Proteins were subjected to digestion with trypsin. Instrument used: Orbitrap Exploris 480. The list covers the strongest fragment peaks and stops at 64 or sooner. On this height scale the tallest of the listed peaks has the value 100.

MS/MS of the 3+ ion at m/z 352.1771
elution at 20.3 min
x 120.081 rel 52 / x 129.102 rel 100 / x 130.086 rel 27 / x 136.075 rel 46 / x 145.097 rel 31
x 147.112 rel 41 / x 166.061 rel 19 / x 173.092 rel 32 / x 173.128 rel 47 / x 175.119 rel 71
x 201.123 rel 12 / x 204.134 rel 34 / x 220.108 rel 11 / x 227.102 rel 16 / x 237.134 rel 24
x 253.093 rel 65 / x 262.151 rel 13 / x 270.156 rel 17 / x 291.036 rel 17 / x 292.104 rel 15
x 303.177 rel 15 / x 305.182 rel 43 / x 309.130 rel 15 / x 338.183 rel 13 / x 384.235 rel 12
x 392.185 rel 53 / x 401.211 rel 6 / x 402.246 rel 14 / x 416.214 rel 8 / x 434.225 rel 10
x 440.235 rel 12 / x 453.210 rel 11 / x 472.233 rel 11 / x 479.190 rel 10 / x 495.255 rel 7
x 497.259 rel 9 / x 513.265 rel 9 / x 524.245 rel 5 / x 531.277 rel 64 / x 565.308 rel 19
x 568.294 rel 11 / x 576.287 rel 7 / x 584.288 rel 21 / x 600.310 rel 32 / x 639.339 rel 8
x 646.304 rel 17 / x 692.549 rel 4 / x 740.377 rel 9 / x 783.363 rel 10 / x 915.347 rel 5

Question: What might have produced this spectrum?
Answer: {"ATVHDPETGK": "secure, 99%"}

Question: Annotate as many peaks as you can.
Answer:
mz,ion
129.102,y1-H2O
130.086,y1-NH3
145.097,a2
147.112,y1
173.092,b2
204.134,y2
305.182,y3
338.183,internal TVH
392.185,y7++
416.214,y4-H2O
434.225,y4
453.210,internal TVHD
479.190,internal HDPE
513.265,y5-H2O
524.245,b5
531.277,y5
646.304,y6
783.363,y7